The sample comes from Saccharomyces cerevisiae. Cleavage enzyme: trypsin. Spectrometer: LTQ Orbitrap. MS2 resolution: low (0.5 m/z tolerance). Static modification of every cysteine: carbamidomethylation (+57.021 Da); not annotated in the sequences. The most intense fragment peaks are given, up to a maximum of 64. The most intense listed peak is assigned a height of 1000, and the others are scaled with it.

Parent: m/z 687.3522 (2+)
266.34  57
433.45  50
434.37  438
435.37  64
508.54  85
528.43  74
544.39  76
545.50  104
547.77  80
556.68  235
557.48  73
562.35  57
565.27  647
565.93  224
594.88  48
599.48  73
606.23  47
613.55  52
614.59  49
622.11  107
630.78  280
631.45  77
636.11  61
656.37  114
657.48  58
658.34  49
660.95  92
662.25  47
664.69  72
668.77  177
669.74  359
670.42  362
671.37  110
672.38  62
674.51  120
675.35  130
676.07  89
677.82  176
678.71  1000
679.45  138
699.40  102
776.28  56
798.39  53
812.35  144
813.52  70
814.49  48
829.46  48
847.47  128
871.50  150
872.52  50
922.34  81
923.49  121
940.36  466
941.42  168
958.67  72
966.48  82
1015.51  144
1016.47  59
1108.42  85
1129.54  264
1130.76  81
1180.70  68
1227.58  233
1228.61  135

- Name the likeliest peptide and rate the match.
  IMNGSGDHQPALK[+6.0201] 99%

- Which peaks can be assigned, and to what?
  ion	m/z
y2	266.34
y4	434.37
y4+i	435.37
y10(2+)	508.54
y5-H2O	544.39
y5	562.35
y11(2+)	565.27
y12(2+)	630.78
b7	675.35
prec-H2O(2+)	678.71
y6	699.40
b8	812.35
b8+i	813.52
y8	871.50
y8+i	872.52
b9-H2O	922.34
b9	940.36
b9+i	941.42
y10	1015.51
y10+i	1016.47
b11	1108.42
y11	1129.54

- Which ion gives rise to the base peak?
  What appears at m/z 678.71 is prec-H2O(2+), namely the whole peptide after loss of water.

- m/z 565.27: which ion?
  Ion y11(2+) is the peak at m/z 565.27: the last 11 residues (NGSGDHQPALK), charge 2+.